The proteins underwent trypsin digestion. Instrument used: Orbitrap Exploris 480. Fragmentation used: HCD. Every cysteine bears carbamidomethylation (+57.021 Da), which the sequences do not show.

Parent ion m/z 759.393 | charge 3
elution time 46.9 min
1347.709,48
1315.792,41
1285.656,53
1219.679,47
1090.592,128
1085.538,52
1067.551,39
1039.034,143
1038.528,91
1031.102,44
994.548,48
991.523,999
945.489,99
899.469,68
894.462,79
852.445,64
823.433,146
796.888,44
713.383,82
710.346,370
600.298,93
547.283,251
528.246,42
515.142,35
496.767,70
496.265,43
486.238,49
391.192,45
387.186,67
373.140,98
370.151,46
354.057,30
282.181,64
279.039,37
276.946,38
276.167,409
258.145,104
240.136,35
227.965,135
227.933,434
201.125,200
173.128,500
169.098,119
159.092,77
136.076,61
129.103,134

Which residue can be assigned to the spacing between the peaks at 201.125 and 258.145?
The gap comes to 57.020. The residue that fits is glycine (G), residue mass 57.021.

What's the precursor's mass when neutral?
It is 2275.157 Da, since (m/z − 1.00728) × 3 gives that value.

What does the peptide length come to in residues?
It has 20 residues.

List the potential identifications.
SLGQ[+0.9840]WLNEEKVPAIYGVDTR
How sure: high, 99%
Runners-up: n/a

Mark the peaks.
- 136.076: Y immonium
- 159.092: W immonium
- 169.098: int. PA
- 173.128: a2+
- 201.125: b2+
- 240.136: b3-H2O+
- 258.145: b3+
- 276.167: y2+
- 282.181: int. PAI
- 387.186: b4+
- 391.192: y3+
- 486.238: int. LGQ[+0.9840]W
- 496.265: y9++
- 547.283: y5+
- 710.346: y6+
- 823.433: y7+
- 852.445: y15++
- 894.462: y8+
- 945.489: y16++
- 991.523: y9+
- 1038.528: y18++
- 1039.034: y18++ M+1
- 1090.592: y10+
- 1285.656: b11+
- 1347.709: y12+

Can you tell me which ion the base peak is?
m/z 991.523 is due to y9+, that is, the last 9 residues (PAIYGVDTR), charge 1+.

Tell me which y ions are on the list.
y2, y3, y5, y6, y7, y8, y9, y10, y12, y15, y16 and y18.